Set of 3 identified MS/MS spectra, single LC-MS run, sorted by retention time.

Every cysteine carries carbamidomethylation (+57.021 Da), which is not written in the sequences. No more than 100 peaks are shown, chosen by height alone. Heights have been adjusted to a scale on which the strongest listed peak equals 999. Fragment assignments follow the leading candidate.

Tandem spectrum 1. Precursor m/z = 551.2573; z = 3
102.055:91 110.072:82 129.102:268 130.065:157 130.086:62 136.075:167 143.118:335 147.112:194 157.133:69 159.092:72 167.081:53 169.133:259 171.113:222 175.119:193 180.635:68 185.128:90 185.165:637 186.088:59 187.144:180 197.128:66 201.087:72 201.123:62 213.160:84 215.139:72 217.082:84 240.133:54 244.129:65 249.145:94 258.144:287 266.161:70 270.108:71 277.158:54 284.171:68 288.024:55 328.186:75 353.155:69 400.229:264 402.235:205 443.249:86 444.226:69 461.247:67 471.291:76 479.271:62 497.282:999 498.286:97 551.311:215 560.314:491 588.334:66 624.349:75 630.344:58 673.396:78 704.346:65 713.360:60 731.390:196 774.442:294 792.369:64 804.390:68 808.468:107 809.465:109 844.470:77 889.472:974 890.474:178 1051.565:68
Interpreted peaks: 175.119 [y1], 400.229 [y4], 497.282 [y5], 249.145 [y5²⁺], 713.360 [y7], 171.113 [b2], 444.226 [b4], 792.369 [b7], 143.118 [a2], 102.055 [immonium E], 136.075 [immonium Y], 498.286 [y5 isotope]
Best hit: VALCYGQM(+15.99)SEPPGAR
Chance of being right: 0.99

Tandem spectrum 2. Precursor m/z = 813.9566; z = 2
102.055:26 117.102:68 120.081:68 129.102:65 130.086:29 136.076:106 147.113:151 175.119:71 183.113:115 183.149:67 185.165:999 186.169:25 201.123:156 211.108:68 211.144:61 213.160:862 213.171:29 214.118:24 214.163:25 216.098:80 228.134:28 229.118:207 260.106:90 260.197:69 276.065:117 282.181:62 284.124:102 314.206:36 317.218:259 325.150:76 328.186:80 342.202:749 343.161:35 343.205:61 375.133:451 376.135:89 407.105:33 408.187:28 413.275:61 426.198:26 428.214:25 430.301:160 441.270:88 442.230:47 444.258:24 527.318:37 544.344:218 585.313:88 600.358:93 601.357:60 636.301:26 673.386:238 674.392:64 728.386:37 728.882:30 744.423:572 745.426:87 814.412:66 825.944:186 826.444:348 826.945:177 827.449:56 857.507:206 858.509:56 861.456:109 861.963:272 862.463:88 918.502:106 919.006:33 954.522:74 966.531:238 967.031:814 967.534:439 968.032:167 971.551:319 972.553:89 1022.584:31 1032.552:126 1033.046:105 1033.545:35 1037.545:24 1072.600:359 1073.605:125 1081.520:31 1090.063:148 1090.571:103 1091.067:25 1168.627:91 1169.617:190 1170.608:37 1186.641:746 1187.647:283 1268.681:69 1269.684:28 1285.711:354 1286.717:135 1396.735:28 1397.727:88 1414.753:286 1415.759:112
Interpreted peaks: 147.113 [y1], 260.197 [y2], 317.218 [y3], 430.301 [y4], 544.344 [y5], 673.386 [y6], 744.423 [y7], 857.507 [y8], 971.551 [y9], 1072.600 [y10], 1186.641 [y11], 1285.711 [y12], 1414.753 [y13], 213.160 [b2], 342.202 [b3], 441.270 [b4], 954.522 [b9], 129.102 [y1-H2O], 130.086 [y1-NH3], 413.275 [y4-NH3], 527.318 [y5-NH3], 1168.627 [y11-H2O], 1169.617 [y11-NH3], 585.313 [y11-NH3²⁺], 1268.681 [y12-NH3], 1396.735 [y13-H2O], 1397.727 [y13-NH3], 185.165 [a2], 314.206 [a3], 201.123 [int. VE-CO], 211.108 [int. VE-H2O], 214.118 [int. VN], 216.098 [int. NT], 228.134 [int. NL], 229.118 [int. VE], 325.150 [int. EVN-H2O], 328.186 [int. VEV], 343.161 [int. EVN], 428.214 [int. NLAE], 442.230 [int. VEVN], 102.055 [immonium E], 186.169 [a2 isotope], 214.163 [b2 isotope], 343.205 [b3 isotope], 674.392 [y6 isotope], 745.426 [y7 isotope], 858.509 [y8 isotope], 972.553 [y9 isotope], 1073.605 [y10 isotope], 1187.647 [y11 isotope], 1269.684 [y12-NH3 isotope], 1286.717 [y12 isotope], 1415.759 [y13 isotope]
Best hit: IVEVNTNLAENIGIK
Chance of being right: 0.99

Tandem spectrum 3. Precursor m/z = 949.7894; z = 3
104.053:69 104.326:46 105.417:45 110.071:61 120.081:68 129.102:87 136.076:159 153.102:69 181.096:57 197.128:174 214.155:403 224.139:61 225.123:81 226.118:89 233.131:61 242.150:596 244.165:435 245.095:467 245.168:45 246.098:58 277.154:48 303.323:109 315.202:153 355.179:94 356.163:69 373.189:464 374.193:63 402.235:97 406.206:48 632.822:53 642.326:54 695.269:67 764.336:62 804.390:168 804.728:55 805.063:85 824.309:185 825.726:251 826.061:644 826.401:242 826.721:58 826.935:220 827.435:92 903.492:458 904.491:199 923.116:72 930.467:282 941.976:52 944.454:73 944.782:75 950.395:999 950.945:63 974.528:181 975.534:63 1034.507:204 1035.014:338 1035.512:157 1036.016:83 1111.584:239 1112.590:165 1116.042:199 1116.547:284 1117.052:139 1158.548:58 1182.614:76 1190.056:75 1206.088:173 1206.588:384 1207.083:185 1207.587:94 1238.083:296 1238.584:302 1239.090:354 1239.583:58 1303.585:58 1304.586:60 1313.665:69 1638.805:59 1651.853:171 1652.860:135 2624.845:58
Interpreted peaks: 244.165 [y2], 315.202 [y3], 402.235 [y4], 903.492 [y8], 974.528 [y9], 1111.584 [y10], 1182.614 [y11], 1313.665 [y12], 1651.853 [y15], 1034.507 [y19²⁺], 1116.042 [y20²⁺], 1238.083 [y22²⁺], 825.726 [y22³⁺], 242.150 [b2], 373.189 [b3], 129.102 [y1-H2O], 1206.088 [y22-CH4SO²⁺], 224.139 [b2-H2O], 225.123 [b2-NH3], 355.179 [b3-H2O], 356.163 [b3-NH3], 214.155 [a2], 226.118 [int. PQ], 245.095 [int. PM(+15.99)], 277.154 [int. YI], 695.269 [int. PM(+15.99)YGET], 104.053 [immonium M], 110.071 [immonium H], 136.076 [immonium Y], 245.168 [y2 isotope], 246.098 [int. PM(+15.99) isotope], 374.193 [b3 isotope], 826.061 [y22³⁺ isotope], 826.401 [y22³⁺ 2nd isotope], 904.491 [y8 isotope], 975.534 [y9 isotope], 1035.014 [y19²⁺ isotope], 1035.512 [y19²⁺ 2nd isotope], 1036.016 [y19²⁺ 3rd isotope], 1112.590 [y10 isotope], 1116.547 [y20²⁺ isotope], 1117.052 [y20²⁺ 2nd isotope], 1206.588 [y22-CH4SO²⁺ isotope], 1207.083 [y22-CH4SO²⁺ 2nd isotope], 1207.587 [y22-CH4SO²⁺ 3rd isotope], 1238.584 [y22²⁺ isotope], 1239.090 [y22²⁺ 2nd isotope], 1239.583 [y22²⁺ 3rd isotope], 1652.860 [y15 isotope]
Best hit: QLMPM(+15.99)YGETEPQLMAHAPQYISAPK
Chance of being right: 0.99

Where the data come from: Metaproteogenomic study of filamentous chemosynthetic microbial biofilms at a shallow-water CO2/H2S gas vent, comparing a young biofilm (grown 4 days on glass slides) with an established filament community on rocks. One sample of each stage was analysed by label-free metaproteomics, with metagenomes used for protein identification. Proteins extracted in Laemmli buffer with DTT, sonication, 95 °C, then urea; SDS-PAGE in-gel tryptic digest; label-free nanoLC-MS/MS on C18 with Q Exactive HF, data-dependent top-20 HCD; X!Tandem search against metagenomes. Sample details: organism: microbial mat metagenome (Epsilon- and Gammaproteobacteria); material: filamentous microbial biofilm; setting: shallow-water marine gas vent, about 3 m depth; extract: total protein, Laemmli buffer and urea, in-gel trypsin digest; method: label-free nanoLC-MS/MS, C18, Q Exactive HF, data-dependent acquisition. Proteins were digested with trypsin.